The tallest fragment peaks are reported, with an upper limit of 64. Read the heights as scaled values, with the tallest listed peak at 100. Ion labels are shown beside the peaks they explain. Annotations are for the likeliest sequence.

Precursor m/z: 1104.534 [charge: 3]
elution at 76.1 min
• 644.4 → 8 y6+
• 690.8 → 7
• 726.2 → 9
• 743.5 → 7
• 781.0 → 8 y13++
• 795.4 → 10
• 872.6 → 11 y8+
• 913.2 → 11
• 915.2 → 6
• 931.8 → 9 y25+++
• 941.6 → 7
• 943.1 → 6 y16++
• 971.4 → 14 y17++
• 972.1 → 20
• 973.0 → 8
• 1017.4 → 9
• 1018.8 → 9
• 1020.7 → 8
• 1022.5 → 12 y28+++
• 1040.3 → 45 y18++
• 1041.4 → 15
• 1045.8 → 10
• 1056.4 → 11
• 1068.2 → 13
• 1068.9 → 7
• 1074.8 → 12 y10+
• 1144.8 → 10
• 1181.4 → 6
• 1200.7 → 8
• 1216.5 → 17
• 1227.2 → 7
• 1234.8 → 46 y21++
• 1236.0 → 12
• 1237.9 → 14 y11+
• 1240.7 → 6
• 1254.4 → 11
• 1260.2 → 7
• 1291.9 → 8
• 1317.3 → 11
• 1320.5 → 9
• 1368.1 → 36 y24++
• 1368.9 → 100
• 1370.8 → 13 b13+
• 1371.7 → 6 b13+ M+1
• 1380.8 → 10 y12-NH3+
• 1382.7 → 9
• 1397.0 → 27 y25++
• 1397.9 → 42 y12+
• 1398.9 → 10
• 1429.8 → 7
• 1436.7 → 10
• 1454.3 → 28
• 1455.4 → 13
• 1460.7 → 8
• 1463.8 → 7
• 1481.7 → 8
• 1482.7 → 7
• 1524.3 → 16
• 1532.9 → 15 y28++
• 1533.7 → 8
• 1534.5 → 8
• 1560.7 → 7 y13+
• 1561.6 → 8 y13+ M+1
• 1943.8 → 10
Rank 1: SC[+57.0215]SANGPGLYLIHGPNLYC[+57.0215]YSDVEKLNAAK - firm
Modified residues: carbamidomethylation on C2 and carbamidomethylation on C19 | Source protein: Hemopexin (HPX, P02790) | Species: Homo sapiens | Neutral mass: 3310.580 Da | Specificity: one end was not made by the enzyme | Residues whose order the peaks leave open: S1-C2, S3-N5, P7-L9, Y10-I12, P15-L17, S21-D22, V23-E24, K25-K30

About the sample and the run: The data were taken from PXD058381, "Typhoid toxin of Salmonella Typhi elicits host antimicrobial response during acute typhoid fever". Sampled organism(s): Homo sapiens. Conditions of this sample: material: blood plasma, immunodepleted of 14 abundant proteins. The digest was prepared with trypsin. Measured on LTQ Orbitrap Elite (CID). Fragment tolerance: 0.5 m/z.